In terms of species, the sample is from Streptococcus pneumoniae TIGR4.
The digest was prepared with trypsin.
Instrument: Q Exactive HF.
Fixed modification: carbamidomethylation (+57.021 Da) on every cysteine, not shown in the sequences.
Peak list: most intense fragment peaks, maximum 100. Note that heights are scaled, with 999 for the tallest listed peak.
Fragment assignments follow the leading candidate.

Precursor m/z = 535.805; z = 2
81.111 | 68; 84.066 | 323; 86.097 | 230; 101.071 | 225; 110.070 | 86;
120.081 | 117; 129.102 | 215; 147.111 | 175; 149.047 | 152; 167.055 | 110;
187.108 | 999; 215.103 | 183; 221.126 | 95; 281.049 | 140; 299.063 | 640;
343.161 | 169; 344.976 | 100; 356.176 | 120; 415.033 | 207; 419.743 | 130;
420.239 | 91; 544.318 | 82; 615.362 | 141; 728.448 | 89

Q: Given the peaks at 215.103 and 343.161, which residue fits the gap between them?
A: gap=128.058; residue=glutamine (Q); residue mass=128.059

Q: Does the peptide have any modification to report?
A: No reportable modification.

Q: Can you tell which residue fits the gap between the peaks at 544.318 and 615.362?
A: Measured gap 71.044 versus residue mass 71.037: a match to alanine (A).

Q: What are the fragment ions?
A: 187.108 a_2, 86.097 immonium L/I, 101.071 immonium Q, 129.102 y_1-H2O, 215.103 b_2, 147.111 y_1, 343.161 b_3, 615.362 y_5, 120.081 immonium F, 420.239 y_7-NH3²⁺, 728.448 y_6, 110.070 immonium H, 544.318 y_4

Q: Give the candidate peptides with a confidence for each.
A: DVQIAHFLK (firm)

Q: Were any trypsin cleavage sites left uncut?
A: None were missed.

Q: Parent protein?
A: DUF4231 domain-containing protein (SP_1926, A0A0H2URJ8), residues 19 to 27.